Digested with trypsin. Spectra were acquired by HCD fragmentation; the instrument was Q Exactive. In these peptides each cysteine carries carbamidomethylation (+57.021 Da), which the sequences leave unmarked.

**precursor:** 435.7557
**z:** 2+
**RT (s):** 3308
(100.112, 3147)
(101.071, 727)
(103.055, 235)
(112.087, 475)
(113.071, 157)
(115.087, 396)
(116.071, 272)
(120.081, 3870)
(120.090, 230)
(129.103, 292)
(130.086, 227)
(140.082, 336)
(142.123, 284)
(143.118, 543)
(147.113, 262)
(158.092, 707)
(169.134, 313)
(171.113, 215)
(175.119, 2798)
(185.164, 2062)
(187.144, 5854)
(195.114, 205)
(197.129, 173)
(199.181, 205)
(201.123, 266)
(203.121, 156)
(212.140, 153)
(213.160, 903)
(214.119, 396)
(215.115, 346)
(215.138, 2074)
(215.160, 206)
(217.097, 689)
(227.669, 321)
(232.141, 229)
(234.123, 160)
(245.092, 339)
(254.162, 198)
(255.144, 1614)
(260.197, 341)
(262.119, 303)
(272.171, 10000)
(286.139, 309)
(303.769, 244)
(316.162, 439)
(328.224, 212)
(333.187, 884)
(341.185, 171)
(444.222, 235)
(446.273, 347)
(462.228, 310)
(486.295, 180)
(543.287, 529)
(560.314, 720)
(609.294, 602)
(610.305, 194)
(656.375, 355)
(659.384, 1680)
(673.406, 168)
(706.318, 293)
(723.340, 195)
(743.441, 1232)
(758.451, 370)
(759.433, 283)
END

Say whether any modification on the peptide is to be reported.
No.

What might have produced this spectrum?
{"TLLVGDPR": 0.95}

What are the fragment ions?
- 272.171: y2
- 187.144: a2
- 175.119: y1
- 215.138: b2
- 185.164: LV-CO internal
- 255.144: y2-NH3
- 213.160: LV internal
- 158.092: y1-NH3
- 543.287: y5
- 112.087: immonium R-NH3
- 656.375: y6
- 444.222: y4
- 328.224: b3
- 254.162: y2-H2O
- 197.129: b2-H2O

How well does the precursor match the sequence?
Calc. m/z 435.7558, error -0.3 ppm.

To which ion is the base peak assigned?
For m/z 272.171, the assignment is y2: the last 2 residues (PR), charge 1+.